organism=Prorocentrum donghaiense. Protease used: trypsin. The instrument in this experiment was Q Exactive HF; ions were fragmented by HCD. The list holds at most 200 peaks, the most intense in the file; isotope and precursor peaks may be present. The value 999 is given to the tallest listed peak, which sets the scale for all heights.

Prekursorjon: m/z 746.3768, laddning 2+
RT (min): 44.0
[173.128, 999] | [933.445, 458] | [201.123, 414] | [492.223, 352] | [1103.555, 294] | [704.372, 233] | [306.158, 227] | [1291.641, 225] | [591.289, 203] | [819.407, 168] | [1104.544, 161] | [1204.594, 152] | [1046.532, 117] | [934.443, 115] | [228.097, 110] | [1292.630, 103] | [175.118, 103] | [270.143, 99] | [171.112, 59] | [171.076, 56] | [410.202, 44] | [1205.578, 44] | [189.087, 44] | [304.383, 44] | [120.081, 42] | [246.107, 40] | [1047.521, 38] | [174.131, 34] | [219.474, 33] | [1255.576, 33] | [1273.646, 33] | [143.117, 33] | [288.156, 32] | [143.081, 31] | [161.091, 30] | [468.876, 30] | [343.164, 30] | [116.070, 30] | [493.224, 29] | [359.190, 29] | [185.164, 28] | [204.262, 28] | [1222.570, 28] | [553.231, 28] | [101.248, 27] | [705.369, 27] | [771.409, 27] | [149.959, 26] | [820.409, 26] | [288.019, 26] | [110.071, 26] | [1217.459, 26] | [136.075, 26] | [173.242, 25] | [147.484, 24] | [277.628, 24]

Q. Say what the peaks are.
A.
- y1 +R, 175.118
- y2 +M, 306.158
- y4 +GE, 492.223
- y5 +V, 591.289
- y6 +L, 704.372
- y7 +D, 819.407
- y7++, 410.202
- y8 +N, 933.445
- y9 +L, 1046.532
- y10 +G, 1103.555
- y11 +T, 1204.594
- y12 +S, 1291.641
- b2 +SL, 201.123
- b3 +S, 288.156
- b3-H2O, 270.143
- a2, 173.128
- internal GL-CO, 143.117
- internal ST-CO, 161.091
- internal ST-H2O, 171.076
- internal GL, 171.112
- internal ST, 189.087
- internal STG-H2O, 228.097
- internal STG, 246.107
- internal LSTG, 359.190
- a2 isotope, 174.131
- y4 isotope, 493.224
- y7 isotope, 820.409
- y8 isotope, 934.443

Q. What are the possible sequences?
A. SLSTGLNDLVGEMR
Match probability: 99%
Close rivals: none close

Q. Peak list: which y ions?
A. y1, y2, y4, y5, y6, y7, y8, y9, y10, y11 and y12.

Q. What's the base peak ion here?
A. m/z 173.128 corresponds to a2, i.e. the first 2 residues (SL), charge 1+, minus CO.

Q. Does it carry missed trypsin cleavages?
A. None were missed.

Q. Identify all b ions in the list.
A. b2 and b3.